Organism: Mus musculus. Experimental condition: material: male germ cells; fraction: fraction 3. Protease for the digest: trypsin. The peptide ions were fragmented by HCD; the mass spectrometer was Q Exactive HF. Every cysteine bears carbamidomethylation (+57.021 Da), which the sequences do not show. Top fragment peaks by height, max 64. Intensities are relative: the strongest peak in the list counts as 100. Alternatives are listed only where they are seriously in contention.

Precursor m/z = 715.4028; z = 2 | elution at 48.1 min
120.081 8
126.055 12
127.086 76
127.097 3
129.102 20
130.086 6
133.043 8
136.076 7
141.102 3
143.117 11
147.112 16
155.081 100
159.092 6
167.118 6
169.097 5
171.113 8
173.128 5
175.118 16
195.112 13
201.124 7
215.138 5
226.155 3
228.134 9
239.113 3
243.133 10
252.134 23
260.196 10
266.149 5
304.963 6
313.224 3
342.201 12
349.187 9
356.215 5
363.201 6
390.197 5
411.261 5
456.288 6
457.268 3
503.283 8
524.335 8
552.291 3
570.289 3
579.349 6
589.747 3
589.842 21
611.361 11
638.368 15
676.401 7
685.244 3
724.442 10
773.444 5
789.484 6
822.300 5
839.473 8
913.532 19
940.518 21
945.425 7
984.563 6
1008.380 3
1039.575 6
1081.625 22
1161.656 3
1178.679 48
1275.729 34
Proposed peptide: GPPPPAPTLVINEK
Conf.: firm, 99%
Runners-up: nothing close
PTMs: none
Mass error: -4.6 ppm
Cleavages seen: 8 of 13
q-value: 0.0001
From protein: DNA-directed RNA polymerase III subunit RPC3 (Polr3c, Q9D483)
Species: Mus musculus
Explained peaks: y1 +K = 147.112; y3 +NE = 390.197; y4 +I = 503.283; y8 = 913.532; y8++ = 457.268; y9 +A = 984.563; y10 +P = 1081.625; y11 +P = 1178.679; y11++ = 589.842; y12 +P = 1275.729; y12++ = 638.368; b2 +GP = 155.081; b3 +P = 252.134; b4 +P = 349.187; y1-H2O = 129.102; y1-NH3 = 130.086; y11-NH3 = 1161.656; a2 = 127.086; int(PA-CO) = 141.102; int(PP-CO) = 167.118; int(PA) = 169.097; int(PP) = 195.112; int(TL) = 215.138; int(IN) = 228.134; int(PPA) = 266.149; int(PPPA) = 363.201; int(PTLV) = 411.261; int(PAPTLV) = 579.349